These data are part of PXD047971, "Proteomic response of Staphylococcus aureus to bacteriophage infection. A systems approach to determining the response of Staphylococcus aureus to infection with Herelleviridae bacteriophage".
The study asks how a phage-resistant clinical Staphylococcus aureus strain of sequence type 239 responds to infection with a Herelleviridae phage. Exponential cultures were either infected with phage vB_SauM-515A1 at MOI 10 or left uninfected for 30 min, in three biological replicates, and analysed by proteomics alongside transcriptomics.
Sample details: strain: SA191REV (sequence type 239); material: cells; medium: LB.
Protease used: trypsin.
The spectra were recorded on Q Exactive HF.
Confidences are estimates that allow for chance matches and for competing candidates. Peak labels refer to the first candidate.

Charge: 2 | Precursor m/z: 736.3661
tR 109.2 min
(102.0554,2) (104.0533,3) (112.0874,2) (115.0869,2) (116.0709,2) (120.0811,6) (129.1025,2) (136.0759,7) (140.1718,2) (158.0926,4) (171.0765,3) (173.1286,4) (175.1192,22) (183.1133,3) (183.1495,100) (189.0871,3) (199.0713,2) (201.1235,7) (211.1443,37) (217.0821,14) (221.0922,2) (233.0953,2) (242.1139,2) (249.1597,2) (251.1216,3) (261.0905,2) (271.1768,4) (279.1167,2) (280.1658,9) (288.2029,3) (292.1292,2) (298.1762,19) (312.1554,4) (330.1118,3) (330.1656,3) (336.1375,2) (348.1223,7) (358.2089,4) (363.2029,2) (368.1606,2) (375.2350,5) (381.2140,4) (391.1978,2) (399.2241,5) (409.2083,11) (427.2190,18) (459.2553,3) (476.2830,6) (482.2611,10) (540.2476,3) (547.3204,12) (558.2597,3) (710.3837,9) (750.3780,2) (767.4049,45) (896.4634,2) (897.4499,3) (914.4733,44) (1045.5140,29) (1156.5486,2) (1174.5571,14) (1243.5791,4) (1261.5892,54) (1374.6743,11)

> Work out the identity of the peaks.
102.0554  E immonium
104.0533  M immonium
112.0874  R-NH3 immonium
120.0811  F immonium
136.0759  Y immonium
158.0926  y(1)-NH3+
171.0765  TS-H2O internal
173.1286  LS-CO internal
175.1192  y(1)+
183.1133  LS-H2O internal
183.1495  a(2)+
189.0871  TS internal
199.0713  SE-H2O internal
201.1235  LS internal
211.1443  b(2)+
217.0821  SE internal
221.0922  GY internal
233.0953  EM-CO internal
251.1216  MF-CO internal
261.0905  EM internal
271.1768  y(2)-NH3+
279.1167  MF internal
280.1658  b(3)-H2O+
288.2029  y(2)+
292.1292  GYA internal
298.1762  b(3)+
312.1554  LSE-H2O internal
330.1118  SEM-H2O internal
330.1656  LSE internal
336.1375  MFG internal
348.1223  SEM internal
358.2089  y(3)-NH3+
368.1606  FGY internal
375.2350  y(3)+
399.2241  a(4)+
409.2083  b(4)-H2O+
427.2190  b(4)+
459.2553  y(4)-NH3+
476.2830  y(4)+
540.2476  b(5)-H2O+
547.3204  y(5)+
558.2597  b(5)+
710.3837  y(6)+
750.3780  y(7)-NH3+
767.4049  y(7)+
896.4634  y(8)-H2O+
897.4499  y(8)-NH3+
914.4733  y(8)+
1045.5140  y(9)+
1156.5486  y(10)-H2O+
1174.5571  y(10)+
1243.5791  y(11)-H2O+
1261.5892  y(11)+
1374.6743  y(12)+

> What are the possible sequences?
PLSEMFGYATSLR, probability 0.99

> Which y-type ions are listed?
y1, y2, y3, y4, y5, y6, y7, y8, y9, y10, y11 and y12.

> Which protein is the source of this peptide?
Elongation factor G (fusA, P68790), residues 647 to 659; the same sequence is also encoded elsewhere (other genes: 1).

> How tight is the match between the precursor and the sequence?
We calculate m/z 736.3661, so the error is 0.0 ppm.